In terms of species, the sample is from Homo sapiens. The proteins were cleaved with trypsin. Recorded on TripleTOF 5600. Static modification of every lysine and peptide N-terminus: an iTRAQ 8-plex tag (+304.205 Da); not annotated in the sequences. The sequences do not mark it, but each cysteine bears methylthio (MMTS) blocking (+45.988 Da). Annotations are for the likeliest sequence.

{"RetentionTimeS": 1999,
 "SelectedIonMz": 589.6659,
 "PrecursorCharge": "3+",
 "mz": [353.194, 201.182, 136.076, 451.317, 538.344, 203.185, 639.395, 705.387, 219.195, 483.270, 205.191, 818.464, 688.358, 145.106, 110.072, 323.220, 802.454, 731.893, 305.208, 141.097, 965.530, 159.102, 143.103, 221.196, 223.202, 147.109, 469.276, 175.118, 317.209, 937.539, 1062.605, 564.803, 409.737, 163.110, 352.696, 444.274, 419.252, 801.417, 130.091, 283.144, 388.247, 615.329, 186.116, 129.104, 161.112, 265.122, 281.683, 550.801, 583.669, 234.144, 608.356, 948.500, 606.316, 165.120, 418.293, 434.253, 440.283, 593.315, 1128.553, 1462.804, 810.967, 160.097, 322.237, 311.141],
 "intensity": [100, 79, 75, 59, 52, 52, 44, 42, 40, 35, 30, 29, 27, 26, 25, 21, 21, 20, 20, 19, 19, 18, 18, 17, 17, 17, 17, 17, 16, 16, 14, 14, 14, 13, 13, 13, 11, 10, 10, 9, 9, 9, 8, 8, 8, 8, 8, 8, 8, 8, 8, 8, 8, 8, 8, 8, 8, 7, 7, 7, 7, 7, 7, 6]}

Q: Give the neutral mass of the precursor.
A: Using (m/z − 1.00728) × 3, the mass is 1765.976 Da.

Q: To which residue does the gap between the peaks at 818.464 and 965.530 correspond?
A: gap=147.066; residue=phenylalanine (F); residue mass=147.068

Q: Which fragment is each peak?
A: 451.32 -> y1 +K, 538.34 -> y2 +S, 639.40 -> y3 +T, 802.45 -> y4 +Y, 1062.61 -> y6 +IF, 705.39 -> b3 +RED, 353.19 -> b3^2+, 818.46 -> b4 +I, 409.74 -> b4^2+, 965.53 -> b5 +F, 483.27 -> b5^2+, 564.80 -> b6^2+ +Y, 615.33 -> b7^2+ +T, 688.36 -> b3-NH3, 948.50 -> b5-NH3, 606.32 -> b7-H2O^2+, 937.54 -> a5, 583.67 -> parent-H2O^3+, 136.08 -> imm Y

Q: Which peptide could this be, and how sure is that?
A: REDIFYTSK
Probability correct: 0.99

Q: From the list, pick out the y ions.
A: y1, y2, y3, y4 and y6.

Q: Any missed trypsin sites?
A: The missed-cleavage count is 1, with no cut after R1.

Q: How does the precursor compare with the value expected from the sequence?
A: theoretical_mz=589.6681; error=-3.7 ppm.

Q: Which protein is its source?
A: Aldo-keto reductase family 1 member C1 (AKR1C1, Q04828), residues 76 to 84; the same sequence is also encoded elsewhere (other genes: 3).